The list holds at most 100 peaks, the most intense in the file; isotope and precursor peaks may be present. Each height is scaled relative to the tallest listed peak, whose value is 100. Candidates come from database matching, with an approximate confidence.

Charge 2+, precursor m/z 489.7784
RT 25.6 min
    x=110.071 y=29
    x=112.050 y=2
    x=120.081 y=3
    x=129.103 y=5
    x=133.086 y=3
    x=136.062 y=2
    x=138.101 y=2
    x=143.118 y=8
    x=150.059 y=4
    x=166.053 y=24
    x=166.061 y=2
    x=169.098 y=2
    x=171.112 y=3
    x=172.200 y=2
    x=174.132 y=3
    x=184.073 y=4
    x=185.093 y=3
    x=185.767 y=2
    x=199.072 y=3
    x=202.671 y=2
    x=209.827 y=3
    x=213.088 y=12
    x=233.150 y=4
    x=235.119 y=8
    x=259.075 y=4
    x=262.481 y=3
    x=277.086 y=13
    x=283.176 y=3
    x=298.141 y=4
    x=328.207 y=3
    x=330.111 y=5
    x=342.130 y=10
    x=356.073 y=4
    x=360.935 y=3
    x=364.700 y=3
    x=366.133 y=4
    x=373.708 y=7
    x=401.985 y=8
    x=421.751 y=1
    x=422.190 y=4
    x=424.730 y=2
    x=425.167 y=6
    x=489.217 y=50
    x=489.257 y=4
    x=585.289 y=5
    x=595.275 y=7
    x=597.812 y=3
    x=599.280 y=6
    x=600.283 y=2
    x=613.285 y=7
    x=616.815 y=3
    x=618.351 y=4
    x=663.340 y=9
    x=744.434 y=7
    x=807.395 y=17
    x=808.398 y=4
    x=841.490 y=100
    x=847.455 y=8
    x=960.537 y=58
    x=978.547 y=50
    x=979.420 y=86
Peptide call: HPGRAVQTL, almost certain, 98%
Taxon: Homo sapiens | Neutral mass: 977.542 Da
Matched peaks: 233.150: y2, 744.434: y7, 841.490: y8, 235.119: b2, 618.351: b6, 373.708: b7^2, 847.455: b8, 364.700: b7-H2O^2, 978.547: precursor, 110.071: H immonium

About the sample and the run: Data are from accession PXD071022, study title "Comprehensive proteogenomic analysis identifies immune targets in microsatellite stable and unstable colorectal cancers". The sample analysed here came from Homo sapiens. Recorded for this sample: material: primary tumor tissue (rectum); clinical group: rectum adenocarcinoma; extract: HLA class I peptides (W6/32 immunoprecipitation). These peptides were analyzed without prior protease digestion. Data acquired on Orbitrap Ascend.